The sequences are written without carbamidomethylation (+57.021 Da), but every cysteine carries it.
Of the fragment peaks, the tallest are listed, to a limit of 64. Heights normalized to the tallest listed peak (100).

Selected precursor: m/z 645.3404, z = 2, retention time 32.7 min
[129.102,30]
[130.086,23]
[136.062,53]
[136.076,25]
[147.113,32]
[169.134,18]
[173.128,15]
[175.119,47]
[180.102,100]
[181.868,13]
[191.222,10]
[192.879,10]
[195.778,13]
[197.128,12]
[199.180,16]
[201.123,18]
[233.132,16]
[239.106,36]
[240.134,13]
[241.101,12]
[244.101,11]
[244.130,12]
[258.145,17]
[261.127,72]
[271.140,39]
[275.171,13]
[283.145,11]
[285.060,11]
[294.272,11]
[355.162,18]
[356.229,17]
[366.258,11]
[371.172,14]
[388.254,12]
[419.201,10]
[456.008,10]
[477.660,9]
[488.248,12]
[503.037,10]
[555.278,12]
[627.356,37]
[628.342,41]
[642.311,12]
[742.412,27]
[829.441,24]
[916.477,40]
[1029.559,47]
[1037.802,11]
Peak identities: 147.11 -> y1 +K, 275.17 -> y2 +Q, 388.25 -> y3 +I, 742.41 -> y6 +PEQ, 829.44 -> y7 +S, 916.48 -> y8 +S, 1029.56 -> y9 +L, 261.13 -> b2 +LM(+15.99), 129.10 -> y1-H2O, 130.09 -> y1-NH3, 258.15 -> y2-NH3, 197.13 -> b2-CH4SO, 233.13 -> a2, 355.16 -> internal PEQ
Assignment: LM(+15.99)LSSPEQIQK 99%
Formula: C55H96N14O19S; Intensity explained: 35%; Source protein: Exportin-2 (CSE1L, P55060); Organism: Homo sapiens; Order not fixed by the main ion series: L1-M2, P6-Q8

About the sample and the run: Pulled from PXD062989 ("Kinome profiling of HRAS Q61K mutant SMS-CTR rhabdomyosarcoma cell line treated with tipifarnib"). Derived from Homo sapiens. Study of adaptive kinome responses to the farnesyltransferase inhibitor tipifarnib in an HRAS Q61K mutant fusion-negative rhabdomyosarcoma cell line. Cells were exposed to 100 nM tipifarnib for 24 or 48 hours, and active kinases were captured by multiplexed kinase inhibitor beads for LC-MS profiling. The digestion used trypsin. Acquisition: HCD on Q Exactive HF.